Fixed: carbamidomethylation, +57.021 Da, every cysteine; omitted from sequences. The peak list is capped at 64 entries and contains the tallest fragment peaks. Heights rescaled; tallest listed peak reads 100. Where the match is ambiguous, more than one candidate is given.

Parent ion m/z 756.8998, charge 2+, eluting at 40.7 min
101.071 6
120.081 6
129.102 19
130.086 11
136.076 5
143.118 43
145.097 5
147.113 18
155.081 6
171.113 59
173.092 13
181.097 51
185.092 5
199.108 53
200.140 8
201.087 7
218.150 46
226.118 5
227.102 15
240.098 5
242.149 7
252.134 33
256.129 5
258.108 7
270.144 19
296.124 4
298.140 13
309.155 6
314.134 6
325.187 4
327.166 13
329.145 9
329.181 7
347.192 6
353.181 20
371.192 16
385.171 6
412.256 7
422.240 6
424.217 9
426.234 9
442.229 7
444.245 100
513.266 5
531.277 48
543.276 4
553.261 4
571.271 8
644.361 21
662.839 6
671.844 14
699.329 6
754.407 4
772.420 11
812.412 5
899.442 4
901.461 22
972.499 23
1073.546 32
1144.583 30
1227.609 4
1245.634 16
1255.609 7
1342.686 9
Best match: GLPTATAEQLSPEAK (0.99)
Theoretical neutral mass: 1511.7831 Da; Explained intensity: 90%; Bonds covered: 13 of 14; Precursor neutral mass: 1511.785 Da; Stretches of unproven order: G1-L2
Annotated peaks:
101.071  imm(Q)
129.102  y(1)-H2O
130.086  y(1)-NH3
143.118  a(2)
145.097  int(TA-CO)
147.113  y(1)
155.081  int(TA-H2O)
171.113  b(2)
173.092  int(TA)
181.097  int(PT-H2O)
185.092  int(SP)
199.108  int(PT)
200.140  y(2)-H2O
201.087  int(AE)
218.150  y(2)
227.102  int(PE)
240.098  int(EQ-H2O)
242.149  int(QL)
252.134  int(PTA-H2O)
258.108  int(EQ)
270.144  int(PTA)
296.124  int(SPE-H2O)
298.140  int(PEA)
314.134  int(SPE)
329.145  int(AEQ)
329.181  y(3)-H2O
347.192  y(3)
353.181  int(EQL-H2O)
371.192  int(EQL)
385.171  int(SPEA)
422.240  b(5)-H2O
426.234  y(4)-H2O
442.229  y(8)-H2O(2+)
444.245  y(4)
513.266  y(5)-H2O
531.277  y(5)
571.271  int(PTATAE)
644.361  y(6)
662.839  y(13)-H2O(2+)
671.844  y(13)(2+)
754.407  y(7)-H2O
772.420  y(7)
901.461  y(8)
972.499  y(9)
1073.546  y(10)
1144.583  y(11)
1245.634  y(12)
1342.686  y(13)

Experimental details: The sample was sourced from Synechococcus elongatus PCC 7942 = FACHB-805. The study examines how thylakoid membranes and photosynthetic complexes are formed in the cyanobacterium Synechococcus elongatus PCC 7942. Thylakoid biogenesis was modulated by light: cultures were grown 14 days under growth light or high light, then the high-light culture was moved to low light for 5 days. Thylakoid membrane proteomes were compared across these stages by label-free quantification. The sample: strain: PCC 7942; material: isolated thylakoid membranes; genotype: wild type; medium: BG11; treatment: growth light (40 µmol photons m-2 s-1); time: 14 days. For digestion, trypsin was used. Tandem mass spectra were obtained on Q Exactive.